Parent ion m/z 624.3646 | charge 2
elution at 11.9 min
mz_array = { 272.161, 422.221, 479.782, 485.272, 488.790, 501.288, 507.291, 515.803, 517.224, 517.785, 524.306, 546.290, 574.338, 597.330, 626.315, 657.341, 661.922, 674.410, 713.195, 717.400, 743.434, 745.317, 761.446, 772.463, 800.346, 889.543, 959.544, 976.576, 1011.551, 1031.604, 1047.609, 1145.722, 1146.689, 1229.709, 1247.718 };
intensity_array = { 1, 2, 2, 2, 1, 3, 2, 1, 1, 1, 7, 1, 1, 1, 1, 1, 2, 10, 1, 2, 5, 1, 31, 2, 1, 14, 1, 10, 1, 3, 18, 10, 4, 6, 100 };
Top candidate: TVASKSTAIITR
Probability: 0.99
PTMs: none
Formula: C53H98N16O18
Monoisotopic mass: 1246.7245 Da
Precursor error: -7.9 ppm
Backbone bonds with an ion: 6 of 11
Protein: Extracellular matrix organizing protein FRAS1 (FRAS1, Q86XX4)
Taxon: Homo sapiens
Marked peaks: 272.16 (b3) | 479.78 (y9-H2O²⁺) | 488.79 (y9²⁺) | 515.80 (y10-NH3²⁺) | 524.31 (y10²⁺) | 657.34 (b7-H2O) | 674.41 (y6) | 743.43 (y7-H2O) | 761.45 (y7) | 889.54 (y8) | 959.54 (y9-NH3) | 976.58 (y9) | 1047.61 (y10) | 1146.69 (y11) | 1247.72 (parent)

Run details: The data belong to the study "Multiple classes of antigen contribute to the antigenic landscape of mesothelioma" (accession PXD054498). Species: Homo sapiens. Recorded for this sample: material: pleural effusion cells; clinical group: epithelioid malignant pleural mesothelioma; extract: HLA class I peptides (W6/32 immunoprecipitation). Take into account that no protease digestion was applied to these peptides. MS/MS acquired on Bruker Daltonics timsTOF series.